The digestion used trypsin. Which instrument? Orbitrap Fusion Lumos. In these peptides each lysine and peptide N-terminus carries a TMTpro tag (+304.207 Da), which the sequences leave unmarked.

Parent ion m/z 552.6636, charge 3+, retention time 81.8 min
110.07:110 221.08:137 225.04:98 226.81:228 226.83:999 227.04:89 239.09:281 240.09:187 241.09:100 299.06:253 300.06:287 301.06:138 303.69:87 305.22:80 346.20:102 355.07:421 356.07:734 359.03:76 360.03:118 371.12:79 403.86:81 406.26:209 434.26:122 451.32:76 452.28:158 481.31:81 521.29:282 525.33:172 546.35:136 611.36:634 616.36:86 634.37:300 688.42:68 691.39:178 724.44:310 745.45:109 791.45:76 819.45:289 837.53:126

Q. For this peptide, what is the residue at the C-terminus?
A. Arginine (R).

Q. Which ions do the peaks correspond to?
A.
110.07: immonium H
305.22: intact tag
406.26: a1
434.26: b1
521.29: b2
611.36: y5
616.36: b3-H2O
634.37: b3
691.39: b4
724.44: y6
819.45: b5
837.53: y7

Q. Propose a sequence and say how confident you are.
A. ESIGQLISVLHR (confidence 99%)

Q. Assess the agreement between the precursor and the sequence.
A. The calculated value is m/z 552.6636, and the resulting error is -0.1 ppm.